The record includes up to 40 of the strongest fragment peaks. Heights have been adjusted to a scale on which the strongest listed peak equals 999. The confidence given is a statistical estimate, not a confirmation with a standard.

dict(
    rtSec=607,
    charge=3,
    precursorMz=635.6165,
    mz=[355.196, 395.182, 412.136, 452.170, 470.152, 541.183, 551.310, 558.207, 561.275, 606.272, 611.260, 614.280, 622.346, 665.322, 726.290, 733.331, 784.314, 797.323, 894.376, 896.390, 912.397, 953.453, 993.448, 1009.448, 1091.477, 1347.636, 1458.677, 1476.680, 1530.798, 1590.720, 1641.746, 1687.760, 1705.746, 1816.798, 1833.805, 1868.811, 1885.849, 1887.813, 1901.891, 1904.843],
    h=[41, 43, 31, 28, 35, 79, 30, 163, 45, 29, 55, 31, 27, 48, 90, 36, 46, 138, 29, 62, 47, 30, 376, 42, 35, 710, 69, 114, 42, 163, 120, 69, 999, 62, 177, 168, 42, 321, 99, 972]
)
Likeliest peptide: AQDNEPEKPVADSETKM[Oxidation]
Confidence in the match: 99%
Chemical formula: C77H125N21O33S | Calculated mass: 1903.8469 Da | Mass error: -10.1 ppm | Bonds covered: 11 of 16 | Source protein: Excitatory amino acid transporter 1 (Slc1a3, P24942) | Organism: Rattus norvegicus | Neutral mass: 1903.828 Da
Fragment annotation: PEK internal = 355.196; b5-NH3 = 541.183; PEKPV internal = 551.310; b5 = 558.207; y10 2+ = 561.275; y5 = 611.260; precursor-CH4SO 3+ = 614.280; PEKPVA internal = 622.346; y12-H2O 2+ = 665.322; y6 = 726.290; y7-CH4SO = 733.331; b7 = 784.314; y7 = 797.323; b8-H2O = 894.376; y8 = 896.390; b8 = 912.397; y9 = 993.448; b9 = 1009.448; b10-NH3 = 1091.477; y12 = 1347.636; y13-H2O = 1458.677; y13 = 1476.680; y14 = 1590.720; y15-CH4SO = 1641.746; y15 = 1705.746; y16 = 1833.805; precursor = 1904.843

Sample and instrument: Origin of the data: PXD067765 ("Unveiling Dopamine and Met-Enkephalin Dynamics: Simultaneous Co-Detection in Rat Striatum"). The sample was obtained from Rattus norvegicus. Fast-scan cyclic voltammetry at carbon microelectrodes was used to co-detect dopamine and met-enkephalin release in rat striatal slices under electrical stimulation of varying parameters. Peptides released from slices were captured on C18 microbeads and analysed by mass spectrometry to validate the enkephalin signals. Released neuropeptides captured on C18 microbeads placed on striatal slices, eluted and analysed by nanoLC-nanoESI-TIMS-MS/MS on a Bruker timsTOF Pro 2. Sample details: material: striatal slice releasate; extract: C18 microbead capture. Protease digestion: not performed. Run on timsTOF Pro 2.